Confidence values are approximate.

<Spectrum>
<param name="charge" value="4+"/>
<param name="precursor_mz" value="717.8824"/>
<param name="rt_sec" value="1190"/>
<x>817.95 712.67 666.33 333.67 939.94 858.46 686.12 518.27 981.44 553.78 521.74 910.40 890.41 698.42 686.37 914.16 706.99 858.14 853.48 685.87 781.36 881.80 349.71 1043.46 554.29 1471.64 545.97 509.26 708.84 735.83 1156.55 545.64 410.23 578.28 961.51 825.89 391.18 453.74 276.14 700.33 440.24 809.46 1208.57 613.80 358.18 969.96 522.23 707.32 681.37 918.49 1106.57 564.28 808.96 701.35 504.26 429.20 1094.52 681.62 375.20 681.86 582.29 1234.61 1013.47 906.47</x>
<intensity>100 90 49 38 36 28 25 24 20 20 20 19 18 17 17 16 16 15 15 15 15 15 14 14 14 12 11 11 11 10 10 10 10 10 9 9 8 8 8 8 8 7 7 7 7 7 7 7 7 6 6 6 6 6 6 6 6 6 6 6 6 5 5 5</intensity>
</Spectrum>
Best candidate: GAPASARPAPASEAPAARPAAASGSPAELLR [0.90]
Modifications: none | Formula: C122H202N40O40 | Calculated monoisotopic mass: 2867.5002 Da | Precursor mass error: +0.1 ppm | Matched intensity: 35% | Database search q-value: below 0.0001 | Neutral mass: 2867.500 Da | Residues whose order the peaks leave open: G1-A2, S5-A11, S12-E13, A16-S25, P26-R31
Fragment assignments: y6 698.42 | y6++ 349.71 | y17++ 817.95 | y17+++ 545.64 | y18++ +A 853.48 | y20++ +SE 961.51 | y27+++ 858.14 | y28+++ +A 881.80 | y29+++ +P 914.16 | b13++ 582.29 | b14 +A 1234.61 | b15++ +P 666.33 | y17-H2O++ 808.96 | b10-H2O 858.46 | b12-NH3++ 509.26 | y17+++ isotope 545.97 | y17-H2O++ isotope 809.46
Likely also present: QFVESFHANIAEDPEAHGR/3 at m/z 718.67, with b2 276.14 | b3 375.20 | y4 440.24 | y7 781.36 | y8 910.40 | y9 981.44 | y10 1094.52 | y11 1208.57

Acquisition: Source species: Myxococcus xanthus DK 1622. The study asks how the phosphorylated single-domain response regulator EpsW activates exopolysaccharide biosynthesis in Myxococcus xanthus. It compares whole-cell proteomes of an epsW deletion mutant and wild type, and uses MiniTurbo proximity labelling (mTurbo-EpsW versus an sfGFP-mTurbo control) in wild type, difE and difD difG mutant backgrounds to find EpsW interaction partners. The sample: strain: DK1622 background; material: cells. Peptides were generated by digestion with trypsin. How were the spectra acquired? On Orbitrap Exploris 480, using HCD.